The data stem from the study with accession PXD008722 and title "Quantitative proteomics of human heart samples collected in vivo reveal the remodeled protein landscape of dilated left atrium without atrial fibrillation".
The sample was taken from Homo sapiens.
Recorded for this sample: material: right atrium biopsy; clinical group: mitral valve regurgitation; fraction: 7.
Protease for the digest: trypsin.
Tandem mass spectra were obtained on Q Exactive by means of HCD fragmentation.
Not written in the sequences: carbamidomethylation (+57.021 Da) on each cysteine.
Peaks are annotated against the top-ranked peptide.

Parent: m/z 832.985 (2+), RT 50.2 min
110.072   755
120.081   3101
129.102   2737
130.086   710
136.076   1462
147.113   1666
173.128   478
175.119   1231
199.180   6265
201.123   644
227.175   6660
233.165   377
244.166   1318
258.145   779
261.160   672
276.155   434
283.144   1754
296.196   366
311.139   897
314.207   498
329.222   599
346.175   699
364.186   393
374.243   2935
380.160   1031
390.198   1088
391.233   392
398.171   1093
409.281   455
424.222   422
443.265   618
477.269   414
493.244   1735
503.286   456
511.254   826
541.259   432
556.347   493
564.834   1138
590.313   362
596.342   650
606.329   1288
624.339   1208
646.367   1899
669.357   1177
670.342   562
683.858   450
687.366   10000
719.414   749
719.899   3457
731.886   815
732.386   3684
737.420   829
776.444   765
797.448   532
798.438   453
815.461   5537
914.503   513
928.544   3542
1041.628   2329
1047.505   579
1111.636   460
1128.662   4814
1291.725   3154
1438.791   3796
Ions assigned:
- 147.113: y1
- 276.155: y2
- 390.198: y3
- 503.286: y4
- 590.313: y5
- 687.366: y6
- 815.461: y7
- 928.544: y8
- 1041.628: y9
- 1128.662: y10
- 564.834: y10++
- 1291.725: y11
- 646.367: y11++
- 1438.791: y12
- 719.899: y12++
- 776.444: y13++
- 227.175: b2
- 374.243: b3
- 624.339: b5
- 737.420: b6
- 129.102: y1-H2O
- 130.086: y1-NH3
- 258.145: y2-H2O
- 669.357: y6-H2O
- 670.342: y6-NH3
- 797.448: y7-H2O
- 798.438: y7-NH3
- 1111.636: y10-NH3
- 606.329: b5-H2O
- 719.414: b6-H2O
- 199.180: a2
- 596.342: a5
- 173.128: SL-CO internal
- 201.123: SL internal
- 233.165: IF-CO internal
- 261.160: IF internal
- 283.144: FY-CO internal
- 296.196: SLI-H2O internal
- 311.139: FY internal
- 314.207: SLI internal
- 346.175: YSL-H2O internal
- 364.186: YSL internal
- 380.160: FYS-H2O internal
- 398.171: FYS internal
- 424.222: IFY internal
- 477.269: YSLI internal
- 511.254: IFYS internal
- 541.259: PSINE internal
- 120.081: immonium F
- 136.076: immonium Y
ID: IIFYSLIKPSINEK (confidence 0.99)
Molecular formula: C80H129N17O21
Calculated monoisotopic mass: 1663.9549 Da
Source protein: ATP-dependent RNA helicase SUPV3L1, mitochondrial (SUPV3L1, Q8IYB8)
Protein positions: 438-451